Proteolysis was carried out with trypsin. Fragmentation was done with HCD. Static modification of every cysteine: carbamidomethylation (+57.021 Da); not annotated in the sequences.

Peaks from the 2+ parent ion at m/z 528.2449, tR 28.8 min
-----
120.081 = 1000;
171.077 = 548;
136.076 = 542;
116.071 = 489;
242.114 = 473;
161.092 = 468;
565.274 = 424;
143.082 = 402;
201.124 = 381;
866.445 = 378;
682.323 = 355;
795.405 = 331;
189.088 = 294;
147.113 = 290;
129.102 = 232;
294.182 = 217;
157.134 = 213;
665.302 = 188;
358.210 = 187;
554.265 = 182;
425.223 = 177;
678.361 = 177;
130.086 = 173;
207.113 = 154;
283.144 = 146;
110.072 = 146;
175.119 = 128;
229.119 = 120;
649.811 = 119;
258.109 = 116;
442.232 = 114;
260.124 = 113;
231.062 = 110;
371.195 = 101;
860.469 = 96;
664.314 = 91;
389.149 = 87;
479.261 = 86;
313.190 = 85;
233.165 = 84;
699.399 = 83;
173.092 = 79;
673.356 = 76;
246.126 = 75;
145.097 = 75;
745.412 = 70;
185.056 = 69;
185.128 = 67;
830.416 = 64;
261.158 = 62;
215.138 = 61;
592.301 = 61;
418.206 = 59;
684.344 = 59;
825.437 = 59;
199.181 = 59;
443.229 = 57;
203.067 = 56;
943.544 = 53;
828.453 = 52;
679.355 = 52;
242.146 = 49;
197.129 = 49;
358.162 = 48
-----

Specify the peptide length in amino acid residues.
A total of 8 residues.

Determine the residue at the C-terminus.
Arginine (R)

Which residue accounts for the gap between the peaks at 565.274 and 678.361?
They sit 113.087 apart, and that matches leucine or isoleucine (L/I) (residue mass 113.084).

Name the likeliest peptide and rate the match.
DDFIFNER (98%)

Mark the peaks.
175.119 is y1, 418.206 is y3, 565.274 is y4, 283.144 is y4^2+, 678.361 is y5, 825.437 is y6, 231.062 is b2, 203.067 is a2, 120.081 is F immonium